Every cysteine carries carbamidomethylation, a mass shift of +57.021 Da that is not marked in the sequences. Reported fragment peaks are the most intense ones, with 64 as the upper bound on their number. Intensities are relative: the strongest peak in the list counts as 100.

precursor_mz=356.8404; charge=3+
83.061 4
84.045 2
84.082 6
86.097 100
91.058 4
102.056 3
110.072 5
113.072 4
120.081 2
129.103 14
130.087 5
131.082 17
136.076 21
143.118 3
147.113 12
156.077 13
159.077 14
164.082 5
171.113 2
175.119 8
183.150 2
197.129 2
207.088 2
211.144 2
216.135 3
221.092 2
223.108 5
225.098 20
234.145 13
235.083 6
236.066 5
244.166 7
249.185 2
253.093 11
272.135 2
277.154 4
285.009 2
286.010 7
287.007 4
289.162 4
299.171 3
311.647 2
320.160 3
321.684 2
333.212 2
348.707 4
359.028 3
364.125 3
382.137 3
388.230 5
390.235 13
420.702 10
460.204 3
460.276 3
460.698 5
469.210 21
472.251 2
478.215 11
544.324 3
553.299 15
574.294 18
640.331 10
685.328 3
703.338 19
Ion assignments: Imm-E-H2O 84.05, Imm-L/I 86.10, Imm-E 102.06, Imm-H 110.07, y1+ 175.12, y2-NH3+ 272.14, y2+ 289.16, internal N(deam)HE-H2O 364.13, internal N(deam)HE 382.14, y3+ 388.23, y7++ 420.70, y8-H2O++ 469.21, y8++ 478.22, y5+ 574.29, y6-H2O+ 685.33, y6+ 703.34
Interpretation: IN(deam)HEGEVNR
Confidence: firm, 99%
Mods: deamidation on N2
Molecular formula: C43H69N15O17
Calculated monoisotopic mass: 1067.4996 Da
Mass error: -0.2 ppm
Share of listed intensity explained: 42%
Bonds covered: 7 of 8
Order not shown by the fragments: G5-E6

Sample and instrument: Sample source (organism): Homo sapiens. Sample conditions: strain: UT-7; material: cultured cells; fraction: SCX fraction 2; method: Q Exactive, label-free. Digestion: trypsin. Fragmentation: HCD.